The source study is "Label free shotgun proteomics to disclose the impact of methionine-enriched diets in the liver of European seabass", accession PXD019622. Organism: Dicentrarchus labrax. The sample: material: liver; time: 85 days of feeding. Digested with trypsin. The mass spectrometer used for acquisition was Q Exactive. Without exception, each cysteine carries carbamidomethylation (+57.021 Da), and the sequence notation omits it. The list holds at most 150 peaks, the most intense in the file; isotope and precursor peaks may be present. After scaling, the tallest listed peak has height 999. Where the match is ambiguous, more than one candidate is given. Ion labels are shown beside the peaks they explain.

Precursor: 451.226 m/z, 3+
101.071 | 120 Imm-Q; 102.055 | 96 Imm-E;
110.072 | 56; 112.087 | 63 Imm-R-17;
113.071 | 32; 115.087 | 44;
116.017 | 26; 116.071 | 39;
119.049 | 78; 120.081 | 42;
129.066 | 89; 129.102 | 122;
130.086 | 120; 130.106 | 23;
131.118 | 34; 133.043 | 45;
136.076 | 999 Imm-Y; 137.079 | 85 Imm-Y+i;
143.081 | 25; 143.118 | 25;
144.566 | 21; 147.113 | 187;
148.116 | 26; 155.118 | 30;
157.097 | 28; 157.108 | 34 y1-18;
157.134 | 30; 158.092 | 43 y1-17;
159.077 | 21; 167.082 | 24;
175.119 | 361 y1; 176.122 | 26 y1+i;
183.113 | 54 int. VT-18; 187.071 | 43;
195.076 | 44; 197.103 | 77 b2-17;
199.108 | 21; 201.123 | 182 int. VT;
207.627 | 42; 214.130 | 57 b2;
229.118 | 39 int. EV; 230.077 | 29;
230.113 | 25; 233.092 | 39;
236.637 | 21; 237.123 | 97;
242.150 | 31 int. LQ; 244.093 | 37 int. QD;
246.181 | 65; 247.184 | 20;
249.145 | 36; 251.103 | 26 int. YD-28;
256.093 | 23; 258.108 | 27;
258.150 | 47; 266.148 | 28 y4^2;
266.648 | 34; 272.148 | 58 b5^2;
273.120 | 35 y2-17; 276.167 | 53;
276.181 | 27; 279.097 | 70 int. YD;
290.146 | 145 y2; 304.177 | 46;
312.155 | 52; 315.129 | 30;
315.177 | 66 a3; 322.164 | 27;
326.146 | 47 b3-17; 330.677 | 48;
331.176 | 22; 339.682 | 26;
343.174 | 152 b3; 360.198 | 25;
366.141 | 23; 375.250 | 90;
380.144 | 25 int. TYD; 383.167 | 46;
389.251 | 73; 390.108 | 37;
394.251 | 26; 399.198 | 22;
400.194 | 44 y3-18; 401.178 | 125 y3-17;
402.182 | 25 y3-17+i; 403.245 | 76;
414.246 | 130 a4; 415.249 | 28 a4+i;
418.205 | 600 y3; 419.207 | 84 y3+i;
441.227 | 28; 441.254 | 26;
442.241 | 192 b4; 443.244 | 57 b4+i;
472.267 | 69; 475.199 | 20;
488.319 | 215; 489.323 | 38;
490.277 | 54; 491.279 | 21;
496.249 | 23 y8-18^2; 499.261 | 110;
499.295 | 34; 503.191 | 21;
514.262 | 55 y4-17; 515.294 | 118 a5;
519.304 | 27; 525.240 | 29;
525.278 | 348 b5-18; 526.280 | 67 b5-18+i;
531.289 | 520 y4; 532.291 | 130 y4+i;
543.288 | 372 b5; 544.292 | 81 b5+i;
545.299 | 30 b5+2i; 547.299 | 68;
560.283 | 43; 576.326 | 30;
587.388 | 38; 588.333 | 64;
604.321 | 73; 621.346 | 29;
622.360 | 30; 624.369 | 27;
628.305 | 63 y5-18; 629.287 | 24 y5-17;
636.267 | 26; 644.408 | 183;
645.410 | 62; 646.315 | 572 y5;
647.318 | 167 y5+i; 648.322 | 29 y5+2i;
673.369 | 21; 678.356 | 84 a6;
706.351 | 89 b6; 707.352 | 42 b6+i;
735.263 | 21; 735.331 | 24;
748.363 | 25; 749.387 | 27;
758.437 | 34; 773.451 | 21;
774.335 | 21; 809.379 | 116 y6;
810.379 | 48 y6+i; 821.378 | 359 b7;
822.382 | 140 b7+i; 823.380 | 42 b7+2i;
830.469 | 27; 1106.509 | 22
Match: GREVTYDLQDR (high, 99%)
Chemical formula: C56H90N18O21
Monoisotopic mass: 1350.6528 Da
Share of listed intensity explained: 65%
Bonds covered: 9 of 10
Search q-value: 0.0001
Precursor neutral mass: 1350.656 Da
Order not shown by the fragments: G1-R2